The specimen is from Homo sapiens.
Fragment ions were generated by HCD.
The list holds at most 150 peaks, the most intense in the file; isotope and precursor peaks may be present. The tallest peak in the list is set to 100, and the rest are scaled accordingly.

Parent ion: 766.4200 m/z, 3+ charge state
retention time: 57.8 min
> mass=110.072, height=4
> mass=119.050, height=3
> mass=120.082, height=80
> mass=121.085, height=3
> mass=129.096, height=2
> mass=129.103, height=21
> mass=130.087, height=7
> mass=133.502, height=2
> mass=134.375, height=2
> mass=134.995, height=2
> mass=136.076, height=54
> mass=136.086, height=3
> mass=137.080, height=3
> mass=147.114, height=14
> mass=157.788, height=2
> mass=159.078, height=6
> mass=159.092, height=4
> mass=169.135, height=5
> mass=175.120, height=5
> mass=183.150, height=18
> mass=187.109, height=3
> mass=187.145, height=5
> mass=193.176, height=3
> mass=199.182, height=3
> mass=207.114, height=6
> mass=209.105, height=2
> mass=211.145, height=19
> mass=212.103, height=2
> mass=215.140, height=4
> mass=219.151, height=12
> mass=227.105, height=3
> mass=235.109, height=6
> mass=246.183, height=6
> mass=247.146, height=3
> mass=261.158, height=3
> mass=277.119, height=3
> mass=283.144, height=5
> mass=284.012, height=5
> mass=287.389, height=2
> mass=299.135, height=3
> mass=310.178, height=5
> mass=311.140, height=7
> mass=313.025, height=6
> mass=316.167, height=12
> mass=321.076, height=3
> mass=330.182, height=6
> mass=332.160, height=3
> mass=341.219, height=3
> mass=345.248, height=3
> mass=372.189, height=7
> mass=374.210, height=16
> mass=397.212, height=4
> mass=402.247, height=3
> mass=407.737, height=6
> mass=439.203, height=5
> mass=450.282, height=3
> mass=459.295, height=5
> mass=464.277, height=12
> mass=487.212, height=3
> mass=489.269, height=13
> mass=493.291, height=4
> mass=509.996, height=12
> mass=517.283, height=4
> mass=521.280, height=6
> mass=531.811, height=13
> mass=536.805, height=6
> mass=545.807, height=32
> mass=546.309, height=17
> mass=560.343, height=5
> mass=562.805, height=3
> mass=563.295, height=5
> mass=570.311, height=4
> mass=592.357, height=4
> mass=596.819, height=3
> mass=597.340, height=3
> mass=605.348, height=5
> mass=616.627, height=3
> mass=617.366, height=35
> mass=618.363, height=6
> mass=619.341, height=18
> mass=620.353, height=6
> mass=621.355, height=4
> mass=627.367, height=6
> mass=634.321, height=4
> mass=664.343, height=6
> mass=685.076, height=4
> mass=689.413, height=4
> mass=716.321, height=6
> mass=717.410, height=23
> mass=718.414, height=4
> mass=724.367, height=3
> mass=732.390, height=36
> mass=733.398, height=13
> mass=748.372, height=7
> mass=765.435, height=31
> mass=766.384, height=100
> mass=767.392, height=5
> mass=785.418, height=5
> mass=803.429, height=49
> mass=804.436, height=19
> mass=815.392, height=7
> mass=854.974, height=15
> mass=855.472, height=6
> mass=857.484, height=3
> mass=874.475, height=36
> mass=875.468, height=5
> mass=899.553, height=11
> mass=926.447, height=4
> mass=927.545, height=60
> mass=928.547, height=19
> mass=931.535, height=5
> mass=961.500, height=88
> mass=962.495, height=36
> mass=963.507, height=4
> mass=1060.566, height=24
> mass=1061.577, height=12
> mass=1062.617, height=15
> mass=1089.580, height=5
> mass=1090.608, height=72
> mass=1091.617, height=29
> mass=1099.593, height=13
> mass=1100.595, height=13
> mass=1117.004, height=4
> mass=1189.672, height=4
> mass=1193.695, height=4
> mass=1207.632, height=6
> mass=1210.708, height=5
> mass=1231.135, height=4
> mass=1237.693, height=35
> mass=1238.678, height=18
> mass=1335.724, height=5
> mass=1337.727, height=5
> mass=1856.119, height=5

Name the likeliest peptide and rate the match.
[+42.0106]-AKKFSLPLYFVSAADGTNVVK 0.90

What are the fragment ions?
147.114 = y1, 246.183 = y2, 345.248 = y3, 459.295 = y4, 560.343 = y5, 617.366 = y6, 732.390 = y7, 803.429 = y8, 874.475 = y9, 961.500 = y10, 1060.566 = y11, 1207.632 = y12, 407.737 = b7++, 1237.693 = b10, 619.341 = b10++, 129.103 = y1-H2O, 130.087 = y1-NH3, 785.418 = y8-H2O, 536.805 = b9-H2O++, 159.078 = SA internal, 183.150 = LP-CO internal, 187.109 = VS internal, 207.114 = FS-CO internal, 211.145 = LP internal, 219.151 = FV-CO internal, 235.109 = FS internal, 247.146 = FV internal, 283.144 = YF-CO internal, 311.140 = YF internal, 372.189 = GTNV internal, 374.210 = PLY internal, 521.280 = PLYF internal, 120.082 = F immonium, 136.076 = Y immonium, 121.085 = F immonium isotope, 137.080 = Y immonium isotope, 733.398 = y7 isotope, 804.436 = y8 isotope, 962.495 = y10 isotope, 963.507 = y10 2nd isotope, 1061.577 = y11 isotope

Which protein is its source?
Rab-like protein 2A (RABL2A, Q9UBK7), residues 148 to 168; the same sequence is also encoded elsewhere (other genes: 1).

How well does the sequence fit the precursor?
The m/z calculates to 766.4228, so the error is -3.7 ppm.

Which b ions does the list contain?
b7 and b10.

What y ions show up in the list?
y1, y2, y3, y4, y5, y6, y7, y8, y9, y10, y11 and y12.